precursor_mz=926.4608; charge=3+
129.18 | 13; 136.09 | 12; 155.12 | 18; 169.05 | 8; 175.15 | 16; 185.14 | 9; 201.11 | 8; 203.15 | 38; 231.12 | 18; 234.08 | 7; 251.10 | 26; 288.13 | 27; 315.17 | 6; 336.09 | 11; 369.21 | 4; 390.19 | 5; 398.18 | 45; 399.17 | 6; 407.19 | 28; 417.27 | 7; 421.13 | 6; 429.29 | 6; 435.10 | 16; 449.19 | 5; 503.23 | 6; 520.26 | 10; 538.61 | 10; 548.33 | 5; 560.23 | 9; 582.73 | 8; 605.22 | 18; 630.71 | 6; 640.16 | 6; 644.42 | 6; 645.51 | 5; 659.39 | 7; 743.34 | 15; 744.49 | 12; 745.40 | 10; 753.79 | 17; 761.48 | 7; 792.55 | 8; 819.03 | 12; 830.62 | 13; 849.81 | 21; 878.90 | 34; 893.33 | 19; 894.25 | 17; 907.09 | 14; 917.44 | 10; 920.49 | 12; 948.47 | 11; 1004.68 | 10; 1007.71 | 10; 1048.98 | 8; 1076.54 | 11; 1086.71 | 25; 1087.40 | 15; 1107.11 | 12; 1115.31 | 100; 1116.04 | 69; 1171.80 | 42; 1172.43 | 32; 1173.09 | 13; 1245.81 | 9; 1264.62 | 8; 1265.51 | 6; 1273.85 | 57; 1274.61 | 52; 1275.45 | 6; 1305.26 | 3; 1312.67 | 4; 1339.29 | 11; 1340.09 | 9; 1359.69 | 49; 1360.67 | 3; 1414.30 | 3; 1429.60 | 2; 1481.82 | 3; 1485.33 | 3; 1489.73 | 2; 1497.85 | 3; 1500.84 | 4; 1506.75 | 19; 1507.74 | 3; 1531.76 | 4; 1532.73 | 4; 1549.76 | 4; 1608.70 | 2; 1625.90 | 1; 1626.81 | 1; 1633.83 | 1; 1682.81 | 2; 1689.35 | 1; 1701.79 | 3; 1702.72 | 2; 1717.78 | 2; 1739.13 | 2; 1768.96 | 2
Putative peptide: VMGFIGGTSDRPAPISDKEVDAIMN(deam)R
Certainty: high, 98%
Other contenders: none
Elemental formula: C118H193N33O40S2
Monoisotopic mass: 2776.3524 Da
Precursor mass error: +2.9 ppm
Share of listed intensity explained: 37%
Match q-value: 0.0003
Precursor neutral mass: 2776.361 Da
Fragment annotation: 175.15 y1, 203.15 a2, 231.12 b2, 288.13 b3, 407.19 a4, 421.13 y3, 435.10 b4, 520.26 a5, 548.33 b5, 605.22 y5 or b6, 849.81 y24 3+, 907.09 y16 2+, 920.49 prec-H2O 3+, 948.47 y8, 1076.54 y9, 1087.40 y20 2+ or b21 2+, 1115.31 y21 2+, 1171.80 y22 2+, 1245.81 y23 2+, 1273.85 y24 2+, 1481.82 b15-H2O, 1701.79 b17, 1702.72 b17 iso1

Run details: Enzyme used for proteolysis: trypsin. Spectra were acquired by HCD fragmentation; the instrument was Orbitrap Fusion. The fragment scans are low resolution (about ±0.5 m/z).